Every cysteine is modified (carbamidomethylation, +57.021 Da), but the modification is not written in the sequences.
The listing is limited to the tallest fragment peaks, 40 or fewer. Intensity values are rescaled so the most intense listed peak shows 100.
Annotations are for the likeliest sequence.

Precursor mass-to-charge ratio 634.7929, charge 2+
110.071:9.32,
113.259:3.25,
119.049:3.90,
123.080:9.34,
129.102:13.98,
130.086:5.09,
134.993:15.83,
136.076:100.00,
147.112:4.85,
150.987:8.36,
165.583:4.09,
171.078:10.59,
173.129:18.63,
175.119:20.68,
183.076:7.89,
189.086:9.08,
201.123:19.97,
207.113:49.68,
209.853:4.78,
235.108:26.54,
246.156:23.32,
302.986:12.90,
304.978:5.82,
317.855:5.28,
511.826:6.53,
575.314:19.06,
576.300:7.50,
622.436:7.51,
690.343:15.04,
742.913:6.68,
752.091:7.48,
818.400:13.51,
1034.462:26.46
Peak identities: 136.076 imm Y; 173.129 internal-SL-CO; 175.119 y(1); 201.123 internal-SL; 207.113 a(2); 235.108 b(2); 246.156 y(2); 575.314 y(5); 690.343 y(6); 818.400 y(7)
Suggested sequence: YASEQDSLQ[Deamidated]AR (probable)
PTMs: deamidation on Q9 | Calculated monoisotopic mass: 1267.5681 Da | Share of listed intensity explained: 61% | Bonds covered: 6 of 10 | Protein's organism: Synechococcus elongatus | Neutral mass: 1267.571 Da | Residues the ladder does not order: Y1-A2, S3-E4, S7-Q9

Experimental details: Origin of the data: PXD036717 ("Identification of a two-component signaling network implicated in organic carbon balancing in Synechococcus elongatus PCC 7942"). The origin of the sample is Synechococcus elongatus PCC 7942 = FACHB-805. The sample: strain: PCC 7942; material: cells; genotype: sucrose export strain (CscB-SPS); extract: streptavidin-enriched biotinylated proteins; comparison: NblS-APEX2 bait versus parent strain without fusion. Digestion was done with trypsin. Instrument of acquisition: Q Exactive. Fragments with a clear isotope pattern were recalculated as singly charged ions.